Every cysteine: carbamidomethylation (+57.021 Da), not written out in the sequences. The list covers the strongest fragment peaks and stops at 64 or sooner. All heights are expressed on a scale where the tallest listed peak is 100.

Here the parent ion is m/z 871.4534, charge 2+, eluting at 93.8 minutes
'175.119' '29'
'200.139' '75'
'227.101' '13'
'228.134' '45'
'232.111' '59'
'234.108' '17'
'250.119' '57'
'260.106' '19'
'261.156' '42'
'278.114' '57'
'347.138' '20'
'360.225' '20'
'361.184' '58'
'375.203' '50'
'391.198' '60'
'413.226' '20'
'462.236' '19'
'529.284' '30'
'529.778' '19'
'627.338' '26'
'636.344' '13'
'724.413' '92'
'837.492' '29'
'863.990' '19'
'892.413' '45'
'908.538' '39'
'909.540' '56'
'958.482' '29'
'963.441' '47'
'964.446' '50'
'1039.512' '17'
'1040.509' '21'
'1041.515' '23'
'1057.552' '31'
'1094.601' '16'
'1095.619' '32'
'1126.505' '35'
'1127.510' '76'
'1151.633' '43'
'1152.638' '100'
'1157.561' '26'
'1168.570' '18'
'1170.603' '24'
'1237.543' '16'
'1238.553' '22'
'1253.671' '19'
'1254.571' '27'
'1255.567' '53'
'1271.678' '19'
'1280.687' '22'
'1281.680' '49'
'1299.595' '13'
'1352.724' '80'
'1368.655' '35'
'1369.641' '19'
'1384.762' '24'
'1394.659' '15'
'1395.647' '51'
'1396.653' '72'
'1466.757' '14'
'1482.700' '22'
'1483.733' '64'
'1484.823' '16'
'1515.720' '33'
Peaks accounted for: 175.119 is y1, 250.119 is a2, 260.106 is b2-H2O, 278.114 is b2, 391.198 is b3, 413.226 is y3, 462.236 is b4, 724.413 is y6, 837.492 is y7, 908.538 is y8, 1094.601 is y9, 1151.633 is y10, 1280.687 is y11, 1466.757 is b13
Candidate: NYLAEGWALPITHTR
Probability correct: 0.99
Modifications: none
Theoretical neutral mass: 1740.8948 Da
Precursor mass error: -1.4 ppm
Backbone bonds with an ion: 11 of 14
Taxon: Homo sapiens
Likely also present: NIFLQYASTEVDGER [z=2] - 228.134 is b2, 361.184 is y3, 375.203 is b3, 963.441 is y9, 1126.505 is y10

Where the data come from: The specimen is from Homo sapiens. Recorded for this sample: material: retinal pigment epithelium, organelle-enriched fraction; clinical group: no AMD (Minnesota Grading System stage 1). Proteolytic enzyme: trypsin. The instrument was Orbitrap Fusion Lumos.